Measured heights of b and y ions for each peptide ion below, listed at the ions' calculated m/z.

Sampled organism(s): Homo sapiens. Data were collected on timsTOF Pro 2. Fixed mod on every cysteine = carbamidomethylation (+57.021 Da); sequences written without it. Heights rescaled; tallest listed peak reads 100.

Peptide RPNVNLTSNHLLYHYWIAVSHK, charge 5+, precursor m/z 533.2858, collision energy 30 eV
254.1611,32 b2
284.1717,32 y2
368.2041,31 b3
371.2037,18 y3
467.2725,36 b4
470.2722,45 y4
502.2716,46 y8^2
541.3093,37 y5
567.2941,43 b10^2
570.8011,48 y9^2
581.3154,41 b5
623.8362,19 b11^2
652.3328,34 y10^2
654.3933,100 y6
694.3995,21 b6
708.8748,49 y11^2
761.9099,37 b13^2
765.4168,40 y12^2
830.4393,24 b14^2
833.9463,25 y13^2
840.4727,39 y7
911.9710,29 b15^2
934.4838,24 y15^2
985.0076,29 y16^2
1003.5359,12 y8
1041.5496,12 y17^2
1140.5948,31 y9
1416.7423,22 y11

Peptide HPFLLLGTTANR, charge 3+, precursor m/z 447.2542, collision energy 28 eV
235.1190,31 b2
360.1990,79 y3
382.1874,47 b3
461.2467,86 y4
495.2714,94 b4
562.2944,30 y5
608.3555,40 b5
619.3158,100 y6
732.3999,42 y7
845.4839,21 y8

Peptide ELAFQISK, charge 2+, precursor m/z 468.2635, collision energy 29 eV
234.1448,30 y2
243.1339,23 b2
314.1711,15 b3
347.2289,47 y3
461.2395,20 b4
475.2875,20 y4
622.3559,62 y5
693.3930,100 y6
702.3821,11 b6
806.4771,24 y7

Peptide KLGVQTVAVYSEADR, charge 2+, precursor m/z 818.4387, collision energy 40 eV
398.2762,89 b4
526.3348,78 b5
627.3824,67 b6
726.4509,53 b7
740.3210,79 y6
797.4880,100 b8
839.3893,96 y7
910.4265,80 y8
1009.4949,11 y9
1110.5426,66 y10
1238.6012,66 y11
1394.6910,54 y13
1461.7584,28 b14

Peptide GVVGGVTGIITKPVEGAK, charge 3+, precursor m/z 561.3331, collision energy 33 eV
256.1656,32 b3
275.1714,20 y3
370.2085,19 b5
404.2140,32 y4
415.2425,7 y8^2
469.2769,18 b6
503.2824,36 y5
528.3266,17 y10^2
556.8373,31 y11^2
600.3351,98 y6
607.3611,78 y12^2
627.3461,34 b8
656.8954,55 y13^2
685.4061,18 y14^2
713.9169,73 y15^2
728.4301,26 y7
740.4301,14 b9
763.4510,33 y16^2
768.4432,20 b17^2
829.4778,100 y8
942.5619,96 y9
1055.6459,20 y10
1112.6674,21 y11
1213.7151,7 y12
1312.7834,19 y13

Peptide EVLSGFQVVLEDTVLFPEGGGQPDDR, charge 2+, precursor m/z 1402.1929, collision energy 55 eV
290.1459,100 y2
633.3243,62 b6
687.3057,43 y6
801.3486,52 y8
860.4512,28 b8
959.5197,41 b9
1027.4440,68 y10
1072.6038,59 b10
1174.5123,26 y11
1287.5964,33 y12
1386.6648,17 y13
1417.7209,35 b13
1487.7125,19 y14

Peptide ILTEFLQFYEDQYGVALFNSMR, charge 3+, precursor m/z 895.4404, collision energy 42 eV
327.6550,28 y5^2
393.1915,46 y3
419.7156,59 y7^2
457.2657,52 b4
507.2344,49 y4
579.2922,48 y10^2
604.3341,82 b5
654.3028,71 y5
717.4182,39 b6
767.3868,100 y6
838.4240,74 y7
845.4767,38 b7
846.8879,38 y14^2
937.4924,25 y8
992.5452,31 b8
994.5139,50 y9
1155.6085,33 b9
1157.5771,23 y10
1284.6511,17 b10
1285.6357,21 y11
1399.6780,26 b11
1400.6627,25 y12
1527.7366,15 b12

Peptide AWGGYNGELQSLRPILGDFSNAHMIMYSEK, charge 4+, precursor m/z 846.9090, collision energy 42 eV
258.1237,39 b2
315.1452,46 b3
372.1666,50 b4
519.7410,48 y8^2
526.2507,44 y4
535.2300,28 b5
555.2595,66 y9^2
612.2810,100 y10^2
655.7970,51 y11^2
657.2913,11 y5
765.3784,45 b14^2
770.3753,55 y6
835.3369,22 b8
901.4158,51 y7
964.4867,13 b18^2
1038.4747,27 y8
1138.5583,51 b21^2
1155.0745,49 y20^2
1642.8336,5 b15

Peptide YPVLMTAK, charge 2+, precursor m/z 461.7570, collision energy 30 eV
261.1234,14 b2
360.1918,11 b3
450.2381,72 y4
473.2758,28 b4
563.3221,100 y5
662.3906,47 y6
705.3640,12 b6
759.4433,86 y7

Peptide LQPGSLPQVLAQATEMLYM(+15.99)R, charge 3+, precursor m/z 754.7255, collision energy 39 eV
322.1544,74 y2
485.2177,79 y3
596.3402,37 b6
598.3018,53 y4
615.2863,9 y10^2
729.3422,100 y5
821.4516,40 b8
858.3848,53 y6
890.4602,26 y15^2
920.5200,36 b9
959.4325,32 y7
962.4870,59 y17^2
1011.0134,58 y18^2
1030.4696,77 y8
1033.6040,35 b10
1158.5282,37 y9
1229.5653,48 y10
1342.6494,6 y11

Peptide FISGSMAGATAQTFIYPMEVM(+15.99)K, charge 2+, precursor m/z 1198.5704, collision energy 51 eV
393.2166,58 y3
522.2592,58 y4
623.2858,100 b6
694.3229,79 b7
750.3525,61 y6
751.3444,86 b8
913.4158,96 y7
923.4291,8 b10
994.4662,53 b11
1026.4999,59 y8
1122.5248,49 b12
1173.5682,34 y9
1473.7117,47 y12